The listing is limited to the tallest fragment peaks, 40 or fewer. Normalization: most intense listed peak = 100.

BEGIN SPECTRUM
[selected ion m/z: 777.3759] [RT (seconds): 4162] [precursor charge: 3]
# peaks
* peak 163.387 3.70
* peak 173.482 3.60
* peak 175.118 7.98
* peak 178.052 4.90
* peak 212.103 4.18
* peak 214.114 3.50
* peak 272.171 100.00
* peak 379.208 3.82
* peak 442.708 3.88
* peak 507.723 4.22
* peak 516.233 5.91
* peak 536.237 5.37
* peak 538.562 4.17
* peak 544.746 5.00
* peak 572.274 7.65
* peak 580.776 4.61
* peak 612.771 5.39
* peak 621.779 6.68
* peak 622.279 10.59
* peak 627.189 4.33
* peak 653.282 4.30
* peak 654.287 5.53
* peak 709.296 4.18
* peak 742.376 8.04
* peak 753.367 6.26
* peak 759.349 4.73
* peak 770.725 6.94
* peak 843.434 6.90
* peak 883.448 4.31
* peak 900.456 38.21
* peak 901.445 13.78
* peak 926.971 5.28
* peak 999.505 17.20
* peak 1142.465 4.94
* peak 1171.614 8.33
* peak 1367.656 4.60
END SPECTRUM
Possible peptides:
- QHLYEVNM[Oxidation]GATAVGTGLNADPR (99%)
Mods: oxidation on M8; Theoretical neutral mass: 2329.1121 Da; Bond coverage: 12 of 21; Taxon: Bacillus atrophaeus; Neutral mass: 2329.106 Da
Identified fragments:
- 175.12: y1
- 272.17: y2
- 379.21: b3
- 442.71: b7^2+
- 507.72: b8-NH3^2+
- 516.23: b8^2+
- 536.24: b9-NH3^2+
- 544.75: b9^2+
- 572.27: y5
- 621.78: b11-H2O^2+
- 622.28: b11-NH3^2+
- 654.29: b5-NH3
- 742.38: y7
- 753.37: b6-NH3
- 843.43: y8
- 900.46: y9
- 999.51: y10
- 1171.61: y12

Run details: The origin of the sample is Bacillus atrophaeus ATCC 9372. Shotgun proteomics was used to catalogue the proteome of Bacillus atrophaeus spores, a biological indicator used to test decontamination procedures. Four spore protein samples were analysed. Sample conditions: strain: ATCC 9372; material: spores; extract: SDS-PAGE single band, trypsin digest. Digested with trypsin. The peptides were measured on Q Exactive HF.